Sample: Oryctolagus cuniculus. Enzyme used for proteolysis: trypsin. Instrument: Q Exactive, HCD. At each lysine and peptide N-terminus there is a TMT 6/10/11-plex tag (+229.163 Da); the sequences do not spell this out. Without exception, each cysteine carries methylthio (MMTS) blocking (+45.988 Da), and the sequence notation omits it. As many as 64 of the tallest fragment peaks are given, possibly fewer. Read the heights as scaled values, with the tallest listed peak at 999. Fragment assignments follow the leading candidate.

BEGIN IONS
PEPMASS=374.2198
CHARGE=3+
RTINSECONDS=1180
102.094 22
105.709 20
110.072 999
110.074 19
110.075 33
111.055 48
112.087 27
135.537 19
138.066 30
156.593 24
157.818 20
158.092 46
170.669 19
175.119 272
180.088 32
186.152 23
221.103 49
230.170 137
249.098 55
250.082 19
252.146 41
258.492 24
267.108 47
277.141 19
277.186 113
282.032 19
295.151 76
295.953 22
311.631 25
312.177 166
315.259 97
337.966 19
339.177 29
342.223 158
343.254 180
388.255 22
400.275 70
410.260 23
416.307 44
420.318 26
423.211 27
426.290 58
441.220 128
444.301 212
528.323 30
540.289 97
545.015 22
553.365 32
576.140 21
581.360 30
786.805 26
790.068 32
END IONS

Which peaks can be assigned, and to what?
110.072,Imm-H
112.087,Imm-R-NH3
156.593,y2²⁺
158.092,y1-NH3
175.119,y1
230.170,intact tag
249.098,int EH-H2O
267.108,int EH
295.151,y2-NH3
312.177,y2
315.259,a1
339.177,y5²⁺
343.254,b1
416.307,a2
423.211,y3-H2O
426.290,b2-H2O
441.220,y3
444.301,b2
540.289,y4
553.365,a3
581.360,b3

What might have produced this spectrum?
LTHVEHR - very strong, 98%

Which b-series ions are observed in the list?
b1, b2 and b3.